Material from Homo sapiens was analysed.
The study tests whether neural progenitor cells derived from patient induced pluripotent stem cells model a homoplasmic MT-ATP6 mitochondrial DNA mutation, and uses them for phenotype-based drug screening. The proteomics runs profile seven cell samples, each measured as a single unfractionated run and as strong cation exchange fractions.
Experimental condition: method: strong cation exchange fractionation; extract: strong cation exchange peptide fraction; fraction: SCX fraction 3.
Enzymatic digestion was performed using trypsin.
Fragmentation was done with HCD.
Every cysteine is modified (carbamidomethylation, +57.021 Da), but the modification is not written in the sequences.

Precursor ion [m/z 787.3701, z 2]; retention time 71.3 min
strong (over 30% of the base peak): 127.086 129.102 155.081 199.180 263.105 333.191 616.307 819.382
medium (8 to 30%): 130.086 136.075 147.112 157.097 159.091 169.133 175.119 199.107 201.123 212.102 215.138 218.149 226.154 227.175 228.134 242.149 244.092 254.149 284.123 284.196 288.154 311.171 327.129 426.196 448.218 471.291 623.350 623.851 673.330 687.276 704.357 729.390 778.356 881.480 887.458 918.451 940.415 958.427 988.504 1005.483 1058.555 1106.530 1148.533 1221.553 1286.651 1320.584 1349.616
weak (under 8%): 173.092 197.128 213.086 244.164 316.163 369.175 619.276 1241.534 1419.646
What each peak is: 155.081 is b2+, 616.307 is y5+, 333.191 is y2+, 129.102 is y1-H2O+, 127.086 is a2+, 1320.584 is y12+, 147.112 is y1+, 254.149 is b3+, 887.458 is y8+, 226.154 is a3+, 159.091 is immonium W, 426.196 is b5+, 988.504 is y9+, 729.390 is y6+, 284.123 is internal-PAD, 130.086 is y1-NH3+, 778.356 is precursor-H2O++, 448.218 is y3+, 687.276 is b7+, 157.097 is internal-VG, 311.171 is b4+, 1148.533 is y10+, 958.427 is b10+, 169.133 is internal-PV-CO, 215.138 is internal-TL, 940.415 is b10-H2O+, 197.128 is internal-PV, 1241.534 is b13+, 1419.646 is y13+, 369.175 is internal-PVGD, 316.163 is y2-NH3+
Interpretation: GPVGDCTGTLPADWK - firm
Formula: C68H104N18O23S
Observed mass: 1572.726 Da